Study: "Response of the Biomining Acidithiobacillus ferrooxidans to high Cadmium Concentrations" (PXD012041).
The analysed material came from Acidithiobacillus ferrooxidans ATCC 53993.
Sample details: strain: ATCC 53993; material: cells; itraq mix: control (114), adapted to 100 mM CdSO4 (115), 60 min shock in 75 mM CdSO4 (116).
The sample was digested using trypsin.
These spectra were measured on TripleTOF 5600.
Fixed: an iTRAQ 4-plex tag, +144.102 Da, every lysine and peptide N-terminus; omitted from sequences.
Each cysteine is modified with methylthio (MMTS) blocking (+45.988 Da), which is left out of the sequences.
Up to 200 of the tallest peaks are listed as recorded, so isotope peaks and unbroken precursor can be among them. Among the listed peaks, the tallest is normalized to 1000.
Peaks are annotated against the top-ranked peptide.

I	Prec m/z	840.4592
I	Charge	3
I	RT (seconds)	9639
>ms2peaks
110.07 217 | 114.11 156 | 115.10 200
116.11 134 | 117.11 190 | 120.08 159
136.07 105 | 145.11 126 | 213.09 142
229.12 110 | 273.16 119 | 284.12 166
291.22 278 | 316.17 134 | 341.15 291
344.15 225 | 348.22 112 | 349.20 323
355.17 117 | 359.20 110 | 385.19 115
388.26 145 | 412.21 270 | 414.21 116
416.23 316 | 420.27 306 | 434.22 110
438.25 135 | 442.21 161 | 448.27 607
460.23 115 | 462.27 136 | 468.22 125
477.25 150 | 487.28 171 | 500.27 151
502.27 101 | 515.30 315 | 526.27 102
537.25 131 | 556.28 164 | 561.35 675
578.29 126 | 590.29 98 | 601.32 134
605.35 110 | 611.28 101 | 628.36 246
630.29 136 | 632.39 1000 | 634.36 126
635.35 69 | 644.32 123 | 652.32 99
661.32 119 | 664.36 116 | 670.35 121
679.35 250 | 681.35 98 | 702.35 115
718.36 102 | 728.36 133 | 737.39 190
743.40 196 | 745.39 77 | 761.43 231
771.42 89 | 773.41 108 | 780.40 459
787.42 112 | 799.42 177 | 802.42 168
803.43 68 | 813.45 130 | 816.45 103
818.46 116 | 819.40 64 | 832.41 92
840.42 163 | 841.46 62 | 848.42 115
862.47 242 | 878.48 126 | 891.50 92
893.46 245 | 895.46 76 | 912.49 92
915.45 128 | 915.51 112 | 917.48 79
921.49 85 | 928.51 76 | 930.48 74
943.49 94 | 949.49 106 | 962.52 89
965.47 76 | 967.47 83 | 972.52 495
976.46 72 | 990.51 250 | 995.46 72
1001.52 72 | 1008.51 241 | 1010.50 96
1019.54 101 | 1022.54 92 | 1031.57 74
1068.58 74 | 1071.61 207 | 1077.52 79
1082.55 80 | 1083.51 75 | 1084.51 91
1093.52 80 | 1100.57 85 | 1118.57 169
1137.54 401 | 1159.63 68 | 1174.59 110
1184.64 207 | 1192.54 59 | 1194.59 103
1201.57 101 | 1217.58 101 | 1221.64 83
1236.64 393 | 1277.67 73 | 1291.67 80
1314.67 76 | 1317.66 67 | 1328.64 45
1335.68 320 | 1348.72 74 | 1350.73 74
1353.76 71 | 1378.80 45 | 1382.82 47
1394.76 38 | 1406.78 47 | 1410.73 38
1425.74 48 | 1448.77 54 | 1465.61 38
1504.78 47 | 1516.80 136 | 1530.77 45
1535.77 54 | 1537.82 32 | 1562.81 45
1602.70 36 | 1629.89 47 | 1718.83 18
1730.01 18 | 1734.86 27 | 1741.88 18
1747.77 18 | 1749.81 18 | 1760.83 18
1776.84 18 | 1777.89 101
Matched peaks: 477.25 = y5, 578.29 = y6 +T, 679.35 = y7 +T, 780.40 = y8 +T, 893.46 = y9 +I, 1008.51 = y10 +D, 1137.54 = y11 +E, 1335.68 = y13 +VV, 1448.77 = y14 +L, 1159.63 = y23 2+, 773.41 = y23 3+, 349.20 = b2 +GF, 448.27 = b3 +V, 561.35 = b4 +L, 632.39 = b5 +A, 915.51 = b8 +PGE, 972.52 = b9 +G, 1071.61 = b10 +V, 1382.82 = b13 +LVV, 661.32 = y7-H2O, 1317.66 = y13-H2O, 420.27 = a3, 284.12 = internal-PGE, 341.15 = internal-PGEG, 344.15 = internal-VED, 114.11 = reporter ion, 115.10 = reporter ion, 116.11 = reporter ion, 117.11 = reporter ion
First choice: GFVLAPGEGVLVVEDITTTGGSTR
Reliability: 0.99
Modified residues: only the fixed ones | Elemental formula: C108[13C]3H183N28[15N]O37 | Monoisotopic mass: 2518.3401 Da | Precursor mass error: +6.2 ppm | Intensity explained: 35% | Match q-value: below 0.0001 | From protein: Orotate phosphoribosyltransferase (pyrE, B5EQ26) | Position in protein: 104-127 | Species: Acidithiobacillus ferrooxidans | Neutral mass: 2518.356 Da | Order not fixed by the main ion series: P6-E8, G20-R24